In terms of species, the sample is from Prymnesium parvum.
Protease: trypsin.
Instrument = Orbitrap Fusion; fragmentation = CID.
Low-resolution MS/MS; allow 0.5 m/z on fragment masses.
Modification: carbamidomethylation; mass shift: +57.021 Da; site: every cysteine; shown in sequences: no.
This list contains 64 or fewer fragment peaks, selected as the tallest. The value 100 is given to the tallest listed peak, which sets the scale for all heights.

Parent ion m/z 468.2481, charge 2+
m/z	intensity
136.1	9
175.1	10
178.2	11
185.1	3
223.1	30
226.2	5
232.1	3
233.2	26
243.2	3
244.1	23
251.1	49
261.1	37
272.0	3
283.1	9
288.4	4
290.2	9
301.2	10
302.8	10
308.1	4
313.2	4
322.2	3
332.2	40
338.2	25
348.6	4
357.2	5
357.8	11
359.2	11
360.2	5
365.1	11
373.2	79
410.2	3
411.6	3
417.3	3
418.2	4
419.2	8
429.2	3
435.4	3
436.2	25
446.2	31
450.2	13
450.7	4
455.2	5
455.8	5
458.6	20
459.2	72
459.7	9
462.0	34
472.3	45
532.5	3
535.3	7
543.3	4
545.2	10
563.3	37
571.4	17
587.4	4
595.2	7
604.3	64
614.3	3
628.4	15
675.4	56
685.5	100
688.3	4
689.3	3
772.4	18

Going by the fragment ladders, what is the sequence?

Neutral mass 934.482 Da (precursor m/z 468.2481, 2+).

y series from the C-terminal end, starting value H2O + H+ (19.018):
y1 175.1: +156.1 = R
y3 373.2: +198.1 = a gap that could be P + T, or V + V
y4 472.3: +99.1 = V
y5 571.4: +99.1 = V
y6 628.4: +57.0 = G
y7 685.5: +57.1 = G
y8 772.4: +86.9 = S
The gap from the last y ion to the whole peptide (MH+) is 163.1, which corresponds to Y

We read the b series from the N-terminus, starting from a proton (1.007):
b2 251.1: +250.1 = a gap that could be H + L/I, or S + Y
b3 308.1: +57.0 = G
b4 365.1: +57.0 = G
b6 563.3: +198.2 = a gap that could be P + T, or V + V
What is left from the last b ion to MH+ less water: 354.2 = a gap, not read here

Sequence with mass gaps: YSGGVV<198.1>R.

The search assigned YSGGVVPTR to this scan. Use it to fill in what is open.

198.1 = PT (calculated 198.100)
The peptide's calculated mass is 934.487 Da.

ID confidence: near certain
Interpreted peaks:
  175.1 y1
  373.2 y3
  472.3 y4
  571.4 y5
  628.4 y6
  685.5 y7
  772.4 y8
  251.1 b2
  308.1 b3
  365.1 b4
  563.3 b6
  455.2 y4-NH3
  233.2 b2-H2O
  290.2 b3-H2O
  545.2 b6-H2O
  223.1 a2
  436.2 a5
  535.3 a6
  459.2 precursor-H2O^2